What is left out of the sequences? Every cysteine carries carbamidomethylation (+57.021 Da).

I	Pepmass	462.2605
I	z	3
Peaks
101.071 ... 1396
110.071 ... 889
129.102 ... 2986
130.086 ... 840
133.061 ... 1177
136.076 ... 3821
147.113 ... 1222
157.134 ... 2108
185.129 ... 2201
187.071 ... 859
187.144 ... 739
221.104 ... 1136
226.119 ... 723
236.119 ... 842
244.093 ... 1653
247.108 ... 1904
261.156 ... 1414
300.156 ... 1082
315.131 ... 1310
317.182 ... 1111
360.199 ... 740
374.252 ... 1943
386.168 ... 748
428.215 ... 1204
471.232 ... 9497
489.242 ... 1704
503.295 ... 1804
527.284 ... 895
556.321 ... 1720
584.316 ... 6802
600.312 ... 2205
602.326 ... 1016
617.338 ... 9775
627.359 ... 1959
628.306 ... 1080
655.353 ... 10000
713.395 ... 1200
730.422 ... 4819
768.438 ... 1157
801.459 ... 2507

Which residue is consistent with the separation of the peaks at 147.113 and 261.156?
Gap: 114.043 | Match: asparagine (N) | Residue mass: 114.043

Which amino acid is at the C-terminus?
K = lysine.

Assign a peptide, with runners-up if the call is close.
(ac)-ILEKELNNKNK
Certainty: 0.90

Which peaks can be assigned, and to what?
y1 (147.11), y2 (261.16), y4 (503.30), y5 (617.34), y6 (730.42), y1-18 (129.10), y1-17 (130.09), y5-17 (600.31), y6-17 (713.40), int. NNKN (471.23)

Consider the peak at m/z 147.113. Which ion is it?
The m/z 147.113 peak is y1, meaning the last residue (K), charge 1+.